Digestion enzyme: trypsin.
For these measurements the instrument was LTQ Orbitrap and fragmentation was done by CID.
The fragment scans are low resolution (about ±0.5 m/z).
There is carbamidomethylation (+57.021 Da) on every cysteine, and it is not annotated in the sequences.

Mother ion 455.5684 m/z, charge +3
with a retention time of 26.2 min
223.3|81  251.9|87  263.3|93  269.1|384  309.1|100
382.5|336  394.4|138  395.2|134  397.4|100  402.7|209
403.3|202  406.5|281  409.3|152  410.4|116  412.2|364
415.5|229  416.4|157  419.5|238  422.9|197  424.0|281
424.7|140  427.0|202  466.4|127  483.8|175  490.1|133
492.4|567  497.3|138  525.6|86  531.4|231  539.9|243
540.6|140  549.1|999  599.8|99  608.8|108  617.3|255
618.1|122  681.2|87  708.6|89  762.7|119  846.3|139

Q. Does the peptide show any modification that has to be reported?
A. No, there is none to report.

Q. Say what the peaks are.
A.
* 403.3 = y3 +VER
* 531.4 = y4 +K
* 846.3 = y7 +SNN
* 424.0 = y7++
* 492.4 = y8++ +H
* 549.1 = y9++ +I
* 617.3 = y10++ +H
* 412.2 = y10+++
* 269.1 = b2 +MH
* 382.5 = b3 +I

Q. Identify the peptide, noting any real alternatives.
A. MHIHSNNKVER
Estimated probability: 99%

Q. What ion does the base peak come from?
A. At m/z 549.1 the ion is y9++, which denotes the last 9 residues (IHSNNKVER), charge 2+.

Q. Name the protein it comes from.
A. glutamate carboxypeptidase II (FOLH1, F1MUP1), residues 348 to 358.